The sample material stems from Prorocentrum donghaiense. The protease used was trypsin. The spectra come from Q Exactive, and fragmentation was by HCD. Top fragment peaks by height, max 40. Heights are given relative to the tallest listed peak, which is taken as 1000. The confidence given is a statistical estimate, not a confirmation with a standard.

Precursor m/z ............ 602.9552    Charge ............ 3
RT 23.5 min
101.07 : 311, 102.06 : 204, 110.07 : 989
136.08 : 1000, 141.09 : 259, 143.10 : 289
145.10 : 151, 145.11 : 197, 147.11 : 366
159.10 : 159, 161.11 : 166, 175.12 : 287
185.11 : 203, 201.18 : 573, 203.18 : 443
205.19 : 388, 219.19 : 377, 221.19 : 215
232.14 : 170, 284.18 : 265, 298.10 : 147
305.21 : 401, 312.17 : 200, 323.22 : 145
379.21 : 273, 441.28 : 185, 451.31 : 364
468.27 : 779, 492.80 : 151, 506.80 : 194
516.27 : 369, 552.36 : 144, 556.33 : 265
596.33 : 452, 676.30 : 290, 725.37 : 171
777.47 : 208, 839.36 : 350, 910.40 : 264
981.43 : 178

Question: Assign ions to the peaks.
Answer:
101.07	immonium Q
102.06	immonium E
110.07	immonium H
136.08	immonium Y
175.12	y1
232.14	y2
298.10	internal C[Carbamidomethyl]H
379.21	y3
468.27	b1
516.27	y4
596.33	b2
676.30	y5
725.37	b3
839.36	y6
910.40	y7
981.43	y8

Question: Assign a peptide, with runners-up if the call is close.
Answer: [iTRAQ8plex]-YQETAAYC[Carbamidomethyl]HFGR [99%]

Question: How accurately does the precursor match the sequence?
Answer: Calculated m/z: 602.9560; error: -1.3 ppm.

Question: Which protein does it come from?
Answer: methionine adenosyltransferase (PCOR1329_LOCUS9940, A0ABN9Q9A3, Prorocentrum cordatum), residues 455 to 466 (not unique: other genes encoding it, 14).

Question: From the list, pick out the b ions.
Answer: b1, b2 and b3.